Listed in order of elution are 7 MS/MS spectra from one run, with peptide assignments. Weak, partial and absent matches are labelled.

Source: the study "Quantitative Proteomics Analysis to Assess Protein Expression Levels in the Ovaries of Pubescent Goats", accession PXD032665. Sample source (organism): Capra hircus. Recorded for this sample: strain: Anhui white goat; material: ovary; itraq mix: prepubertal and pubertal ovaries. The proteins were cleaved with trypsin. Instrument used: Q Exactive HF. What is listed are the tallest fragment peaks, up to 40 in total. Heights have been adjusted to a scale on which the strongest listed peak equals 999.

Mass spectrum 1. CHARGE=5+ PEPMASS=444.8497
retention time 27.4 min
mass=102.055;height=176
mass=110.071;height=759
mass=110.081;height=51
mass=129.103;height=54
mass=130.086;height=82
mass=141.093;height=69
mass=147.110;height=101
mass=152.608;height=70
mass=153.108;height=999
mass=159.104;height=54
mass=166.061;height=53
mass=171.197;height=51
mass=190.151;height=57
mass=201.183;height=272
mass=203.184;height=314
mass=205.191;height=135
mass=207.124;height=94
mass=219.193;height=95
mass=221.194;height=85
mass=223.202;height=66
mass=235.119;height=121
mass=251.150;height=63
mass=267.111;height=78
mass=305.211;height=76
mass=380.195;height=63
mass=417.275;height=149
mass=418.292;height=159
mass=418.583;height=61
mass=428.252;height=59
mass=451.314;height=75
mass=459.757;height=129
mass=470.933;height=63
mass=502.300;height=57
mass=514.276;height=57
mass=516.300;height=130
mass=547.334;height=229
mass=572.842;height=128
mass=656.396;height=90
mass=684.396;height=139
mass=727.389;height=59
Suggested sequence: (itraq8)-IEHPHLLHEEETK(itraq8)
Conf.: very likely, 90%
Assigned peaks: imm. E 102.06; imm. H 110.07; whole tag 305.21; int. LHE 380.20; b1+ 418.29; y1+ 451.31; b5++ 459.76; b9+++ 470.93; b6++ 516.30; b2+ 547.33; b7++ 572.84; a3+ 656.40; b3+ 684.40; int. PHLLHE 727.39

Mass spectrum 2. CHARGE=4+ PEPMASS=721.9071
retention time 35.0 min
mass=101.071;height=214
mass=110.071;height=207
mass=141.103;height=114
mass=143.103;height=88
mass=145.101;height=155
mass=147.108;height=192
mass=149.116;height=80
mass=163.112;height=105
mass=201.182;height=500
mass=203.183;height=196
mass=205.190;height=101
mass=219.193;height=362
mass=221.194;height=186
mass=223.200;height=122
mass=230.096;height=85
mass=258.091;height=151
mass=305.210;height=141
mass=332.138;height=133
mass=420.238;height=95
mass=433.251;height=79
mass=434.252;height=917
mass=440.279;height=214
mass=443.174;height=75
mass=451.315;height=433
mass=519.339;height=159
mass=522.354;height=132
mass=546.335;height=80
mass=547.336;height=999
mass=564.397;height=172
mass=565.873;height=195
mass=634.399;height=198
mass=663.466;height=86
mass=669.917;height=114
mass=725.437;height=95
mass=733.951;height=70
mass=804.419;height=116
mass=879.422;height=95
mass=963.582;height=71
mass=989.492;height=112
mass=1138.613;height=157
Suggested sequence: (itraq8)-ELPC(cam)GK(itraq8)TQTVQAHYVLK(itraq8)
Conf.: likely, 80%
Other candidates: something unlisted, long shot, 20%
Assigned peaks: imm. Q 101.07; imm. H 110.07; whole tag 305.21; b1+ 434.25; y1+ 451.32; a2+ 519.34; b2+ 547.34; y2+ 564.40; y3+ 663.47; b4+ 804.42; y5+ 963.58

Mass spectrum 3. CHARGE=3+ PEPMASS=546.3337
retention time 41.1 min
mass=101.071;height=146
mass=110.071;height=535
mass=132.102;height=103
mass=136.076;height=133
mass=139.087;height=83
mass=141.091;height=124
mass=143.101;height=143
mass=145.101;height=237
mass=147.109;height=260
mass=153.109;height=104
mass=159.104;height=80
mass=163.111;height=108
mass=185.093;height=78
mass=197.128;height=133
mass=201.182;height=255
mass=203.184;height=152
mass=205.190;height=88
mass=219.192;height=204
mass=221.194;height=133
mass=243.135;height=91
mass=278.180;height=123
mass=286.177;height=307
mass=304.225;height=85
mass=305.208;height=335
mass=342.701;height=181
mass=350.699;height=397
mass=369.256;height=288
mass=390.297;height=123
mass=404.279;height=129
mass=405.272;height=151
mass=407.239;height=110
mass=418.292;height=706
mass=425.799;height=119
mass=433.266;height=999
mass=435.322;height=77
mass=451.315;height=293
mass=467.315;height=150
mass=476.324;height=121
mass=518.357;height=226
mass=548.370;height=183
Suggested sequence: none found

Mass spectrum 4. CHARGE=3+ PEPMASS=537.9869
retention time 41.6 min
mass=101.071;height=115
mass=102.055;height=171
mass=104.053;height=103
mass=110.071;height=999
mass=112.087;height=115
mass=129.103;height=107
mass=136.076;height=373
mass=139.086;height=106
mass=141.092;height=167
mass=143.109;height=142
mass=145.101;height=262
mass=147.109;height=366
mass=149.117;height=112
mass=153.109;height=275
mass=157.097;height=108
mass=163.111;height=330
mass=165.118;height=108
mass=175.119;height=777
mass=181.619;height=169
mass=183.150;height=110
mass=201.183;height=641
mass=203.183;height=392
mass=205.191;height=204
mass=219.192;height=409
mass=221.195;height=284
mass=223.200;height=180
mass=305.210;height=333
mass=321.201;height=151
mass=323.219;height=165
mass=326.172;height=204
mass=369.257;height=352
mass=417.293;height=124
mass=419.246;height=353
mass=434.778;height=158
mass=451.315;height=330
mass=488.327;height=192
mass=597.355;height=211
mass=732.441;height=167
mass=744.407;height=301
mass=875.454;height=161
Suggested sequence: (itraq8)-K(itraq8)MPLDMLR
Conf.: toss-up, 50%
Other candidates: something unlisted, toss-up, 50%
Assigned peaks: imm. M 104.05; imm. R-NH3 112.09; y1+ 175.12; int. PLD 326.17; b1++ 369.26; y3+ 419.25; b2++ 434.78; b5++ 597.36; y6+ 744.41; y7+ 875.45

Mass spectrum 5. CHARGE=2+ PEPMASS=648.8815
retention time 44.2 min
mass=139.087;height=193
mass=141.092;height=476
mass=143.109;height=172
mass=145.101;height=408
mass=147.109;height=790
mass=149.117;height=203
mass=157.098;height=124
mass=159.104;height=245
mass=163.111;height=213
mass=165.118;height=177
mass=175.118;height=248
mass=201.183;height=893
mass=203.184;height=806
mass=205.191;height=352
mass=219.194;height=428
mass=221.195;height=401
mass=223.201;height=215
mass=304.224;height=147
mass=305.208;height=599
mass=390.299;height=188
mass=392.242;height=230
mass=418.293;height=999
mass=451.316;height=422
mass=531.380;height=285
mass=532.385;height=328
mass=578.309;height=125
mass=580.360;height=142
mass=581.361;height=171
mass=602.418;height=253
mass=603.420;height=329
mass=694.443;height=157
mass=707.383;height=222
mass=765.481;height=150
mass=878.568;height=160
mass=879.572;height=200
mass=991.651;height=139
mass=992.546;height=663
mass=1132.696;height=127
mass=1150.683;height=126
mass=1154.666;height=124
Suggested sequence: (itraq8)-SVVGFLSQR
Conf.: toss-up, 45%
Other candidates: something unlisted, toss-up, 55%
Assigned peaks: y1+ 175.12; b1+ 392.24; y6+ 707.38

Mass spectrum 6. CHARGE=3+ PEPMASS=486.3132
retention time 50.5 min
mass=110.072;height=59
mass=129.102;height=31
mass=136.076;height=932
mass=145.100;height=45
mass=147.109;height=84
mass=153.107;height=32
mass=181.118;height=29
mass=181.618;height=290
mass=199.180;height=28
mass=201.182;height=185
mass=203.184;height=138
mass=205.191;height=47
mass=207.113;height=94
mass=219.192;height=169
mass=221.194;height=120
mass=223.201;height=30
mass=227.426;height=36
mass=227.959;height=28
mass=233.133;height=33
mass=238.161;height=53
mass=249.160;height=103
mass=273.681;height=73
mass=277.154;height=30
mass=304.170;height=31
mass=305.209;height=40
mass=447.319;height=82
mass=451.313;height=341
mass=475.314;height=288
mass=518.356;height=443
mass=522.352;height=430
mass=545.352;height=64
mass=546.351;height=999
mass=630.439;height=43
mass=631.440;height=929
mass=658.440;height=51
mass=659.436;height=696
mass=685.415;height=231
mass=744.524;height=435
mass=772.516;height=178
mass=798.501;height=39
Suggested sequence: (itraq8)-QLLLSFK(itraq8)
Conf.: toss-up, 45%
Other candidates: something unlisted, toss-up, 55%
Assigned peaks: whole tag 305.21; y1+ 451.31; a2+ 518.36; b2+ 546.35; a3+ 631.44; b3+ 659.44; y3+ 685.42; a4+ 744.52; b4+ 772.52; y4+ 798.50

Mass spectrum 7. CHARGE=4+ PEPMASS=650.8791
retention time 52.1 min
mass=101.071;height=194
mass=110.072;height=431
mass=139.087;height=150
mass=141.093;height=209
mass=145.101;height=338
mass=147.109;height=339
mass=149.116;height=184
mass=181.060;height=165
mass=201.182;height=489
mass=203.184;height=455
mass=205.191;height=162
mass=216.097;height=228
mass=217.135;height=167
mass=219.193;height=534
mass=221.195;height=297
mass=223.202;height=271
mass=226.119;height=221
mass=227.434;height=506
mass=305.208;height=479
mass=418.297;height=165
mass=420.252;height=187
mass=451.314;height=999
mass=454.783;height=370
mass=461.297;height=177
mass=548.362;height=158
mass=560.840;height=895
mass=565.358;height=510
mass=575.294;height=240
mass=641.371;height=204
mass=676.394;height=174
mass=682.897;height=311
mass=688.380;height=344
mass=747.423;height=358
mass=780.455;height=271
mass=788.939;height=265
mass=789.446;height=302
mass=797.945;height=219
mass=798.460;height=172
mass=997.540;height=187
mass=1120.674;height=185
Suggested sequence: unassigned